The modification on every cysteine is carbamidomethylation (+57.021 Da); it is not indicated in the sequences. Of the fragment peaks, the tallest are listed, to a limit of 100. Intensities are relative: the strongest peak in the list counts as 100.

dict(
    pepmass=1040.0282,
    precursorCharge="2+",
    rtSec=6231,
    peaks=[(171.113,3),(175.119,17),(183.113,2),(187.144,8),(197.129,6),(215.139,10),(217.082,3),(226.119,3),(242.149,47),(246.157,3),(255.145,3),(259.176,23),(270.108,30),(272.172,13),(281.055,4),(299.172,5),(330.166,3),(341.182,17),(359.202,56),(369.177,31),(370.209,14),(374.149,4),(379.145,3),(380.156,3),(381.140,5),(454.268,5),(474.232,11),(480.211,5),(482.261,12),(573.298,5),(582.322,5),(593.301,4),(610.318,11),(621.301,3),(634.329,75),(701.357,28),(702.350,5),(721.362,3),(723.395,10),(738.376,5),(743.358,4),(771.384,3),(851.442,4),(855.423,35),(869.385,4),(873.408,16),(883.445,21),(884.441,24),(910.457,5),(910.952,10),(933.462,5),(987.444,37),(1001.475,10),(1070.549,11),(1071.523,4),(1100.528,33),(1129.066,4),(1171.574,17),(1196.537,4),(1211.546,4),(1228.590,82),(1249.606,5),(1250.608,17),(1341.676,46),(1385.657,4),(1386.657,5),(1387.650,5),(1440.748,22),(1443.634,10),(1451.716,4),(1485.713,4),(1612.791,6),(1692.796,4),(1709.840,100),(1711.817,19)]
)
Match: AGLQPGDVLGAINGDQVDSPR (0.99)
Molecular formula: C87H143N27O32
Calculated mass: 2078.0392 Da
Mass error: +1.3 ppm
Bonds covered: 16 of 20
Source protein: Periplasmic serine protease, DO/DeqQ family (SPO0514, Q5LW29)
Residues: 410-430
Marked peaks: 175.119 [y1 +R], 272.172 [y2 +P], 359.202 [y3 +S], 474.232 [y4 +D], 573.298 [y5 +V], 701.357 [y6 +Q], 873.408 [y8 +GD], 987.444 [y9 +N], 1100.528 [y10 +I], 1171.574 [y11 +A], 1228.590 [y12 +G], 1341.676 [y13 +L], 1440.748 [y14 +V], 1612.791 [y16 +GD], 1709.840 [y17 +P], 855.423 [y17^2], 242.149 [b3 +AGL], 370.209 [b4 +Q], 738.376 [b8], 255.145 [y2-NH3], 1692.796 [y17-NH3], 910.457 [y18-H2O^2], 910.952 [y18-NH3^2], 621.301 [b7-H2O], 171.113 [int GL], 226.119 [int QP], 270.108 [int PGD], 299.172 [int GLQ], 369.177 [int PGDV], 482.261 [int PGDVL]

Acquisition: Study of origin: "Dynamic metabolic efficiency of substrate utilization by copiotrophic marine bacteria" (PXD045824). Species in the dataset: Alteromonas macleodii and Ruegeria pomeroyi DSS-3. Enzymatic digestion was performed using trypsin. These spectra were measured on Orbitrap Fusion.